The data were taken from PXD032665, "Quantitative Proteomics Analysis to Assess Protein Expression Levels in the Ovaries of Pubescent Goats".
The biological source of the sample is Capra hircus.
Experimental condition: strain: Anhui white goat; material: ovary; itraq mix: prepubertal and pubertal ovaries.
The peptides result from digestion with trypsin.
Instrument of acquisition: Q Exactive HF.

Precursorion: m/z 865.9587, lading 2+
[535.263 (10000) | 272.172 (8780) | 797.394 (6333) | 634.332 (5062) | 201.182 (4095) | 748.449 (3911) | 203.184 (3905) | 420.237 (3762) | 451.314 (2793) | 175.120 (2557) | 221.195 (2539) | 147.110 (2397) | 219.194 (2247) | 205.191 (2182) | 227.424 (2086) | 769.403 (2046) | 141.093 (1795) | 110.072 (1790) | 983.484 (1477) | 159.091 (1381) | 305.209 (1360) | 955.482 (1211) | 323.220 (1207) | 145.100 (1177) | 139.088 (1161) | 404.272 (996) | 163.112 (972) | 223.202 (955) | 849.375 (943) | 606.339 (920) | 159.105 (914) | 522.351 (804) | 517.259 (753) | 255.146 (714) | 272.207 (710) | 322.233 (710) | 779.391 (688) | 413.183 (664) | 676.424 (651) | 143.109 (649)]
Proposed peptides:
- (itraq8)-DDVYWPEAK(itraq8) [0.99]
Chemical formula: C66[13C]14H119N17[15N]2O23
Calculated mass: 1729.9137 Da
Mass error: -6.2 ppm
Share of listed intensity explained: 48%
Bonds covered: 7 of 8
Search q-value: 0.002
Measured neutral mass: 1729.903 Da
Residues whose order the peaks leave open: P6-E7
Interpreted peaks:
451.314: y1 +K(itraq8)
522.351: y2 +A
748.449: y4 +PE
420.237: b1 +(itraq8)-D
535.263: b2 +D
634.332: b3 +V
797.394: b4 +Y
983.484: b5 +W
517.259: b2-18
779.391: b4-18
606.339: a3
769.403: a4
955.482: a5
159.091: Imm-W
305.209: tag ion